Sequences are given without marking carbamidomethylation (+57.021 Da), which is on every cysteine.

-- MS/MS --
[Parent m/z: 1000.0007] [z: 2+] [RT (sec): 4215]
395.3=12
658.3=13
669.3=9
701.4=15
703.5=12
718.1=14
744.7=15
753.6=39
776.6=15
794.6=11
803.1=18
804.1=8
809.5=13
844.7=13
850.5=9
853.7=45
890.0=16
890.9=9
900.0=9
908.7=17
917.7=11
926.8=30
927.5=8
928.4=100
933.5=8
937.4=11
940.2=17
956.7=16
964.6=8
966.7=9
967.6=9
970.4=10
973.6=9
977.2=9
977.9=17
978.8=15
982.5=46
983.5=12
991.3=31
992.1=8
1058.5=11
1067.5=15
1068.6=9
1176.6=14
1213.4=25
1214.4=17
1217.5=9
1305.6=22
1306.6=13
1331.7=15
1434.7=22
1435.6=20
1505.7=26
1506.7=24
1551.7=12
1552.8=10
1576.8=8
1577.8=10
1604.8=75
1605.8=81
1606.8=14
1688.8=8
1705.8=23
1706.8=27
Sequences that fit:
1) SNVFPRPSYQEEAVTKF - confident
Molecular formula: C91H135N23O28; Calculated monoisotopic mass: 1997.9847 Da; Precursor error: +1.1 ppm; Cleavages seen: 9 of 16; Source protein: Tripeptidyl-peptidase 1 (TPP1, O14773); Location: 413-429; Neutral mass: 1997.987 Da; Order not fixed by the main ion series: N2-F4, P5-R6, P7-Q10, K16-F17
Labelled peaks: 1605.8 is b14 M+1, 1604.8 is b14, 853.7 is b15 2+, 753.6 is b13 2+, 991.3 is precursor-H2O 2+, 1706.8 is b15 M+1, 1505.7 is b13, 1506.7 is b13 M+1, 1705.8 is b15, 1305.6 is b11, 1434.7 is b12, 1435.6 is b12 M+1, 803.1 is b14 2+, 956.7 is y16 2+, 776.6 is y13 2+, 701.4 is b6, 1176.6 is b10, 1306.6 is b11 M+1, 395.3 is y3, 1551.7 is y13, 1552.8 is y13 M+1, 1688.8 is b15-NH3, 1576.8 is a14

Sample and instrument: The sample was prepared from Homo sapiens. The sample: method: Orbitrap Fusion Lumos, chymotrypsin digest, CID. Protease for the digest: chymotrypsin. The spectra were recorded with CID fragmentation. Expect fragment mass errors of up to 0.5 m/z.